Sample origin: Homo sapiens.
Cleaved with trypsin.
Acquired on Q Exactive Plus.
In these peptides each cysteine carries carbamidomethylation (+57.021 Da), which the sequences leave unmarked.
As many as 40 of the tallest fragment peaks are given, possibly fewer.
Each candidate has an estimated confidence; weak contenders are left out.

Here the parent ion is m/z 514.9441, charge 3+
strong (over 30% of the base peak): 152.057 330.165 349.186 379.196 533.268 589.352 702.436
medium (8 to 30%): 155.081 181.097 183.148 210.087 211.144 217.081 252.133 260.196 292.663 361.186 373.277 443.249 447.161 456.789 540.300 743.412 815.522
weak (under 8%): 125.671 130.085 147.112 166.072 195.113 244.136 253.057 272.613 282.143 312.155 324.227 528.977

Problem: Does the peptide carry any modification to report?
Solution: Yes. Mods: phosphorylation on T2.

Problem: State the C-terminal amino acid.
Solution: Lysine (K).

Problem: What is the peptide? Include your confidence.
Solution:
- AT(ph)PPPSPLLSELLK (0.95)

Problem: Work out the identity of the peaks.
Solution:
130.085  y1-NH3
147.112  y1
155.081  b2-H3PO4
183.148  PL-CO internal
195.113  PP internal
211.144  PL internal
217.081  SE internal
252.133  b3-H3PO4
253.057  b2
260.196  y2
282.143  PPS internal
312.155  LSE-H2O internal
324.227  PLL internal
330.165  LSE internal
349.186  b4-H3PO4
373.277  y3
379.196  PPPS internal
443.249  LLSE internal
447.161  b4
456.789  y8^2
533.268  b6-H3PO4
540.300  PLLSE internal
589.352  y5
702.436  y6
743.412  b8-H3PO4
815.522  y7